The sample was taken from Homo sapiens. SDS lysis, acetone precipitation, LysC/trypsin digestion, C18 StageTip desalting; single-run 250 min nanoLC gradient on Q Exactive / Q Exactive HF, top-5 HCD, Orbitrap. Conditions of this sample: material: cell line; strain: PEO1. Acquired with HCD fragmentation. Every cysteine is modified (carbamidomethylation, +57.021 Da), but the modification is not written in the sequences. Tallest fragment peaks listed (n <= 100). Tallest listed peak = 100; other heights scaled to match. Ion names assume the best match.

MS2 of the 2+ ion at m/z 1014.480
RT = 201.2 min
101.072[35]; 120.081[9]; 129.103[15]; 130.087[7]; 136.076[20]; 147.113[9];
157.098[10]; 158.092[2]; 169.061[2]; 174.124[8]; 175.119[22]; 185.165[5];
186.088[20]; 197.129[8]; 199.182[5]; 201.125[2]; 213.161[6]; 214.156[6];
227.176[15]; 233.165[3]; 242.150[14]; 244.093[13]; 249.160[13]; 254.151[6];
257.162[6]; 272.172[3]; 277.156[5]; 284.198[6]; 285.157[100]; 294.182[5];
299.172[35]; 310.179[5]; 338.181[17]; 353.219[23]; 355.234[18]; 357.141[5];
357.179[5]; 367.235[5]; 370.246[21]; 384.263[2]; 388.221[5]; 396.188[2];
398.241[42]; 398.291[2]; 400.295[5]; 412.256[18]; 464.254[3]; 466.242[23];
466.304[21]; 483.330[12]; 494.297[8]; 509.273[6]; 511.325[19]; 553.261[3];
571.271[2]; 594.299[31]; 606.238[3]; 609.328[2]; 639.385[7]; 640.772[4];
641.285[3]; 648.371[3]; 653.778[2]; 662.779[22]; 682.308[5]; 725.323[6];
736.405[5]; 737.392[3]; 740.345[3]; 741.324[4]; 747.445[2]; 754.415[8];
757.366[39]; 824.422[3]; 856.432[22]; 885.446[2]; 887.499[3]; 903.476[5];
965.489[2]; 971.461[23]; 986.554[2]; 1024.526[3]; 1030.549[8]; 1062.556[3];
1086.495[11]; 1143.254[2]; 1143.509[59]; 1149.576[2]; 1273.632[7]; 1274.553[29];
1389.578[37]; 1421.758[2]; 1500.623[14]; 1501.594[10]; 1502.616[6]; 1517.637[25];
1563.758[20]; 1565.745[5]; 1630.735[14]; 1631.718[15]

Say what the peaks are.
175.119 -> y1 +R, 338.181 -> y2 +Y, 466.242 -> y3 +Q, 594.299 -> y4 +Q, 757.366 -> y5 +Y, 856.432 -> y6 +V, 971.461 -> y7 +D, 1086.495 -> y8 +D, 1143.509 -> y9 +G, 1274.553 -> y10 +M, 1389.578 -> y11 +D, 1517.637 -> y12 +Q, 1630.735 -> y13 +L, 157.098 -> b2 +VG, 285.157 -> b3 +Q, 398.241 -> b4 +L, 511.325 -> b5 +L, 639.385 -> b6 +Q, 754.415 -> b7 +D, 885.446 -> b8 +M, 158.092 -> y1-NH3, 740.345 -> y5-NH3, 1500.623 -> y12-NH3, 494.297 -> b5-NH3, 736.405 -> b7-H2O, 737.392 -> b7-NH3, 129.103 -> a2, 257.162 -> a3, 370.246 -> a4, 483.330 -> a5, 186.088 -> GQ internal, 199.182 -> LL-CO internal, 214.156 -> QL-CO internal, 227.176 -> LL internal, 242.150 -> QL internal, 244.093 -> QD internal, 299.172 -> GQL internal, 355.234 -> QLL internal, 357.179 -> LQD internal, 412.256 -> GQLL internal, 101.072 -> imm(Q), 136.076 -> imm(Y)

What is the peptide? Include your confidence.
VGQLLQDMGDDVYQQYR (prob. 99%)